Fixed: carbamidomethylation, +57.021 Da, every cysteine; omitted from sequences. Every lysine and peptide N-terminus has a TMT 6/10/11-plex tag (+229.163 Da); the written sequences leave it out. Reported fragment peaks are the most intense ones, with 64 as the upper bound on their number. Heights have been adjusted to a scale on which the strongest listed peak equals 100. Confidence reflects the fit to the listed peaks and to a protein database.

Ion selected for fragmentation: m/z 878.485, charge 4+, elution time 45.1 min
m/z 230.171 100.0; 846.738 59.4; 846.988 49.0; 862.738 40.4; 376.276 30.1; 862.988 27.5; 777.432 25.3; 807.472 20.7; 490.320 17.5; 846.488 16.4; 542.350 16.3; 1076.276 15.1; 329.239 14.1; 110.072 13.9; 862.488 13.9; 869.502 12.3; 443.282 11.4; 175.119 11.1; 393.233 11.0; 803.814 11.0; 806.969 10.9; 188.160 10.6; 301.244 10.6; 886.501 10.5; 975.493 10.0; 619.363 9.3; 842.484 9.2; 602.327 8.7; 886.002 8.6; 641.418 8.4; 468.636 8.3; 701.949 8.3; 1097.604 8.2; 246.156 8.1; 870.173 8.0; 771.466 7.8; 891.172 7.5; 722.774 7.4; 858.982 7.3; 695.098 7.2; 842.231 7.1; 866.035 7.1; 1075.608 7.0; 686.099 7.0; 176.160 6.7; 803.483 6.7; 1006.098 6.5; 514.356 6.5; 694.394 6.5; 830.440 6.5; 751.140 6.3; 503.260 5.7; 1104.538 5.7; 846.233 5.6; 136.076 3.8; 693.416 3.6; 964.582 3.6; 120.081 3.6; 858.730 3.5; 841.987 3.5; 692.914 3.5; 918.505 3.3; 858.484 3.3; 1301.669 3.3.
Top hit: VNVVEQEKIDKLM(ox)IEM(ox)DGTENK
How sure: very high, 99%
Matched intensity: 48%; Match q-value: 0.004
Identified fragments: 230.171 [whole tag], 301.244 [a1], 329.239 [b1], 376.276 [y1], 443.282 [b2], 490.320 [y2], 514.356 [a3], 542.350 [b3], 619.363 [y3], 641.418 [b4], 692.914 [b8²⁺], 693.416 [b8²⁺ 13C], 695.098 [b12³⁺], 777.432 [y5], 806.969 [b10²⁺], 807.472 [b10²⁺ 13C], 862.488 [precursor-CH4SO⁴⁺], 862.738 [precursor-CH4SO⁴⁺ 13C], 862.988 [precursor-CH4SO⁴⁺ 13C2], 975.493 [y7-CH4SO], 1104.538 [y8-CH4SO]

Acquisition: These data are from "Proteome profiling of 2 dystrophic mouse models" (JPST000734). The biological material was derived from Mus musculus. Sample conditions: strain: C57BL/6 background; material: tibialis anterior muscle; health: mixed: healthy and Duchenne muscular dystrophy models; time: 80 weeks of age; multiplexed genotypes: wild type, mdx, mdx52 (3 mice each); fraction: IEF fraction 44. The proteins had been digested by trypsin. The spectra come from Q Exactive, and fragmentation was by HCD.